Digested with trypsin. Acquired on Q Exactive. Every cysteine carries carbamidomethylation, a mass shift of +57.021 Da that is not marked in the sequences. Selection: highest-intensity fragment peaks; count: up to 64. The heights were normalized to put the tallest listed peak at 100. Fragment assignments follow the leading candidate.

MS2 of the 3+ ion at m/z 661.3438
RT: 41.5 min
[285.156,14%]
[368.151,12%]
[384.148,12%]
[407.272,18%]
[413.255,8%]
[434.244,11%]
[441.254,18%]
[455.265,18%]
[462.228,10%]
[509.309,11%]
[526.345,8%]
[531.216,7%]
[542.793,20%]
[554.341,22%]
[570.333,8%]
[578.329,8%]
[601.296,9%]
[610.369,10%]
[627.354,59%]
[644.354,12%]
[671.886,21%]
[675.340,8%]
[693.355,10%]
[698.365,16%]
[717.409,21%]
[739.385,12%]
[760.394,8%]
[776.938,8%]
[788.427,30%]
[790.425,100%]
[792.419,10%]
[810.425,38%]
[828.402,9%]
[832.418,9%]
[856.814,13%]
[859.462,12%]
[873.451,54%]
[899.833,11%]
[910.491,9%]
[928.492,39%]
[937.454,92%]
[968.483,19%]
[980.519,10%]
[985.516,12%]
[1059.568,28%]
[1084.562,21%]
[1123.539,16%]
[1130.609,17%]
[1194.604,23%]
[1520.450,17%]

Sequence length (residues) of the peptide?
18 residues long.

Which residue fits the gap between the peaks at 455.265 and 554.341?
The gap amounts to 99.076; the matching residue is valine (V) at residue mass 99.068.

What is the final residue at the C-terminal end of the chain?
That is lysine (K).

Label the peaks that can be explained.
285.156 [int VGQ]; 407.272 [y3]; 455.265 [b5]; 554.341 [b6]; 570.333 [y4]; 627.354 [y5]; 717.409 [b7]; 788.427 [b8]; 790.425 [y6]; 828.402 [y14²⁺]; 859.462 [b9]; 873.451 [y7-CH4SO]; 928.492 [b10-H2O]; 937.454 [y7]; 1123.539 [y9]; 1194.604 [y10]

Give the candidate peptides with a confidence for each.
LGVGQVYAASVM[+15.9949]YGYFLK - high

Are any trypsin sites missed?
No.

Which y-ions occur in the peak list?
y3, y4, y5, y6, y7, y9, y10 and y14.

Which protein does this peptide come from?
Alanine-tRNA ligase, putative (DUF760) (At1g48450, Q9LP80), residues 237 to 254 (shared; other genes: 3).